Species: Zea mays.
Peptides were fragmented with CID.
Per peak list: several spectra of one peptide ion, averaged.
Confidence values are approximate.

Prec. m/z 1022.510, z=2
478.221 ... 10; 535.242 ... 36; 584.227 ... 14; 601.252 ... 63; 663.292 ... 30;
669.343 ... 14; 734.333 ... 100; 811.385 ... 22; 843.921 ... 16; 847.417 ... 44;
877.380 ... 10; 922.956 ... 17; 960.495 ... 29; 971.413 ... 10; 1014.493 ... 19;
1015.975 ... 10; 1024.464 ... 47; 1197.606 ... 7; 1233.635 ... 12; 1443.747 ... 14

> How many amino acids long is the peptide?
Residues: 19.

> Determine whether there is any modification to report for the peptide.
Yes, carbamidomethylation on C9.

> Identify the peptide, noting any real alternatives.
EAGTNQPLC[Carbamidomethyl]IIIAQGESSR, 99%

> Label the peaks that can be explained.
478.221 y4 | 535.242 y5 | 584.227 b6-NH3 | 601.252 b6 | 663.292 y6 | 734.333 y7 | 811.385 b8 | 847.417 y8 | 960.495 y9 | 971.413 b9 | 1443.747 y13

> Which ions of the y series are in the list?
y4, y5, y6, y7, y8, y9 and y13.